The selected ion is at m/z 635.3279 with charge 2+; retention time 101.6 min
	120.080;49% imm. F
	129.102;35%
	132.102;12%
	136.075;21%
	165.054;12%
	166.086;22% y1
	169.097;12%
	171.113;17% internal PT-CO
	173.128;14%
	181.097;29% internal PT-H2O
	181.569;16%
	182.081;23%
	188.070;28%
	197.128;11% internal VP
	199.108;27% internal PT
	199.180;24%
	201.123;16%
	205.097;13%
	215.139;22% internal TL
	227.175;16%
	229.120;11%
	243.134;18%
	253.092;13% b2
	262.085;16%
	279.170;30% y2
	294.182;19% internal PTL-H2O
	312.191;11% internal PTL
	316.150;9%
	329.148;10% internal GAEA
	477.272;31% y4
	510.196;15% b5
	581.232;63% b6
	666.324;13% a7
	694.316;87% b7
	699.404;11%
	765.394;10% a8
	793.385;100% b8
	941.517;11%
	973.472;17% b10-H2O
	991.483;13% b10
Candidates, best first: {"DHGAEAIVPTLF": "99%"}
Calculated monoisotopic mass: 1268.6401 Da
Precursor mass error: +0.9 ppm
Matched intensity: 66%
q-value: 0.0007
Protein match: CLIP-associating protein 2 (CLASP2, O75122)
Residues: 172-183
Precursor neutral mass: 1268.641 Da
Order not shown by the fragments: D1-H2, G3-E5, P9-T10

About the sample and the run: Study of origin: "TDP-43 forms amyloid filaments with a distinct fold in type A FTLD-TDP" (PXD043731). This sample is of Homo sapiens origin. Proteins were proteolysed with chymotrypsin. Instrument used: Orbitrap Eclipse. Fragmentation used: HCD.